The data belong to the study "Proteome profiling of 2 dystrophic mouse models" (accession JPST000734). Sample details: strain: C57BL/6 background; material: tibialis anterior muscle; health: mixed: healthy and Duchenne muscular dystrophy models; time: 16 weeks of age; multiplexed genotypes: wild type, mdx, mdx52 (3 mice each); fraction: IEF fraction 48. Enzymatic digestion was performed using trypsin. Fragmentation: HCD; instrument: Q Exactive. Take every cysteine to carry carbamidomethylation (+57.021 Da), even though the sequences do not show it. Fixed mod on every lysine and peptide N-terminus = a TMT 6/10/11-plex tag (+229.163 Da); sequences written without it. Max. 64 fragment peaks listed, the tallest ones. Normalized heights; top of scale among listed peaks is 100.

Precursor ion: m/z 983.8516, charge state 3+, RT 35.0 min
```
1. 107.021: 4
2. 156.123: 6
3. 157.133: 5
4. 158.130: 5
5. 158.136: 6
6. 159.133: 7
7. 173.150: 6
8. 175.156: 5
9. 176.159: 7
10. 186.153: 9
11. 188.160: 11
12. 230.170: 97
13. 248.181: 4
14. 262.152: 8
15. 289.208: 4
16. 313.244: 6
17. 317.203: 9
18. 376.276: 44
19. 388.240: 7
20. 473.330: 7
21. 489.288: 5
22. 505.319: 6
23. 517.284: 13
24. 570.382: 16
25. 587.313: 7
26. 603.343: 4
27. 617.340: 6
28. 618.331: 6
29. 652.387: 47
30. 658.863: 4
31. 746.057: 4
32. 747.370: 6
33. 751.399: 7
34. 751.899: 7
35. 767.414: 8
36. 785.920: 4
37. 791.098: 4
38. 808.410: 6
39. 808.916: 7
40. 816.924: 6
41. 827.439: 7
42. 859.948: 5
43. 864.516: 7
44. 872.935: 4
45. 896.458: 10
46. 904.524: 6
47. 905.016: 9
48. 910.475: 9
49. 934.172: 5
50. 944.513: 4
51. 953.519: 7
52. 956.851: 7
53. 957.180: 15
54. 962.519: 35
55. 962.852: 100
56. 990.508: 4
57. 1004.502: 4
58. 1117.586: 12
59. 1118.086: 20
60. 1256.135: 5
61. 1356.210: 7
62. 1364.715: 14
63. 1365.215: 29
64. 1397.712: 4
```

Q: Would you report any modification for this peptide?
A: Yes - oxidation on M11.

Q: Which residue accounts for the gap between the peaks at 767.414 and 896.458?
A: The two peaks differ by 129.044; this matches glutamate (E), residue mass 129.043.

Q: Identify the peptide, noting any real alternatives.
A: SAETEKEMANM(+15.99)KEDFEK [95%]; or SAETEKEM(+15.99)ANMKEDFEK [5%]
Positional isomers that this scan does not fully resolve.

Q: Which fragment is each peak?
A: tag ion 230.170; a1 289.208; b1 317.203; y1 376.276; b2 388.240; a3 489.288; y2 505.319; b3 517.284; b7++ 617.340; b4 618.331; y3 652.387; b5 747.370; y4 767.414; y5 896.458; p-CH4SO+++ 962.519; p-CH4SO+++ isotope 962.852; b8 1364.715

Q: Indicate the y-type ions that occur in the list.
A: y1, y2, y3, y4 and y5.

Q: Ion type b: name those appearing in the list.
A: b1, b2, b3, b4, b5, b7 and b8.